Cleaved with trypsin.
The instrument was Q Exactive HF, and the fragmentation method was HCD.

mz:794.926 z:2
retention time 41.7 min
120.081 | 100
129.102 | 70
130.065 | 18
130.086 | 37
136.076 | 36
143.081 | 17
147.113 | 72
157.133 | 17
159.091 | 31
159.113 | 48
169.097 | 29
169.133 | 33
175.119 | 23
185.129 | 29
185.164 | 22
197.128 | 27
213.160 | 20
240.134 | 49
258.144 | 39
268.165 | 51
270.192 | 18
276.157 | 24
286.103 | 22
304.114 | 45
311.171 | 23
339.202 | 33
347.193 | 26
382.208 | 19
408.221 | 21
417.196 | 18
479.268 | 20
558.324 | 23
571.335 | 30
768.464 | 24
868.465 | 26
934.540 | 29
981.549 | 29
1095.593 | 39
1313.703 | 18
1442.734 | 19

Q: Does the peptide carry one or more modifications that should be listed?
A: Negative.

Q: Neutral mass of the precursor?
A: Neutral mass = 2 × (m/z − 1.00728) = 1587.837 Da.

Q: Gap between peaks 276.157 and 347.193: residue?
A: Between the peaks lies a gap of 71.036, matching alanine (A), for which the residue mass is 71.037.

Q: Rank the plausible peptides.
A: {"RLPGFPEALNFAEK": "99%"}

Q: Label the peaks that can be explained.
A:
120.081 → imm. F
147.113 → y1
129.102 → y1-H2O
268.165 → internal LPG
1095.593 → b10
258.144 → y2-H2O
130.086 → y1-NH3
571.335 → b5
981.549 → b9
347.193 → y3
868.465 → b8
276.157 → y2
1442.734 → b13
1313.703 → b12
270.192 → b2

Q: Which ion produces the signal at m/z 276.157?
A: The ion y2 accounts for m/z 276.157: the last 2 residues (EK), charge 1+.

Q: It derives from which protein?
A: Uncharacterized protein (PCOR1329_LOCUS66624, A0ABN9WI64, Prorocentrum cordatum), residues 498 to 511.

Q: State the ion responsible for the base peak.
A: The ion observed at m/z 120.081 is imm. F. It represents the immonium ion of phenylalanine.